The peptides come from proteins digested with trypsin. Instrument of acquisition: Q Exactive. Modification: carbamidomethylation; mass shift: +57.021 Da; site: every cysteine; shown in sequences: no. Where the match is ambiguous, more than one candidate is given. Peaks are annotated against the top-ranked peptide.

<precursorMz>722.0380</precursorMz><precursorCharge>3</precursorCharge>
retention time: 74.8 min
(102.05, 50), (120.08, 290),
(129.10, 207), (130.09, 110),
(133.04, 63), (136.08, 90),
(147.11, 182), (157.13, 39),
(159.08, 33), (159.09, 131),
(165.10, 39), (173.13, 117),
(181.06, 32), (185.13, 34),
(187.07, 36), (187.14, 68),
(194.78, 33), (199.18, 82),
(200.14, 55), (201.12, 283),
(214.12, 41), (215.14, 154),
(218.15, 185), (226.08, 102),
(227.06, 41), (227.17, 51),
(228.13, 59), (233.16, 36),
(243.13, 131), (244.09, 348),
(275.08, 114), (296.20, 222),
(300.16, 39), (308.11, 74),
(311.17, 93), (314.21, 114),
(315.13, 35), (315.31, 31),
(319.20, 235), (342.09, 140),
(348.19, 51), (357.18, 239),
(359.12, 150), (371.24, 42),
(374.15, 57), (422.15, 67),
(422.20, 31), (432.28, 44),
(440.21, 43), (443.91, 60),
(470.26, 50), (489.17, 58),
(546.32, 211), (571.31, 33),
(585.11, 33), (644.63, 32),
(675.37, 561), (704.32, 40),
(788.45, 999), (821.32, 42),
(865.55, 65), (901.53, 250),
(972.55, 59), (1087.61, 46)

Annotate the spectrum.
{"102.05": "Imm-E", "120.08": "Imm-F", "129.10": "y_1-H2O", "130.09": "y_1-NH3", "133.04": "Imm-C(cam)", "147.11": "y_1", "157.13": "internal-AI-CO", "159.08": "internal-DA-CO", "173.13": "a_2", "185.13": "internal-AI", "187.07": "internal-DA", "187.14": "internal-LT-CO", "199.18": "internal-II-CO", "200.14": "y_2-H2O", "201.12": "b_2", "214.12": "internal-NV", "215.14": "internal-LT", "218.15": "y_2", "227.17": "internal-II", "228.13": "internal-NL", "243.13": "internal-IE", "244.09": "internal-DQ", "275.08": "internal-CN", "296.20": "b_3-H2O", "300.16": "internal-DAI", "308.11": "internal-FC", "314.21": "b_3", "315.13": "internal-QDA", "319.20": "y_3", "348.19": "internal-SLF", "357.18": "internal-IEN", "359.12": "internal-DQD", "374.15": "internal-CNV", "422.15": "internal-FCN", "432.28": "y_4", "470.26": "internal-IIEN", "489.17": "internal-CNVD", "546.32": "y_5", "675.37": "y_6", "788.45": "y_7", "901.53": "y_8", "1087.61": "y_10"}

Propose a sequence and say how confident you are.
- LSLFCNVDQDAIIENLTAK | very high

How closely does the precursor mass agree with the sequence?
We calculate m/z 722.0367, so the error is +1.8 ppm.

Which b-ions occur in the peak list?
b2 and b3.

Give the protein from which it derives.
CTP synthase (pyrG, A0A0B7GX09, Treponema phagedenis), residues 226 to 244.

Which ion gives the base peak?
It is y_7 at m/z 788.45: the last 7 residues (IENLTAK), charge 1+.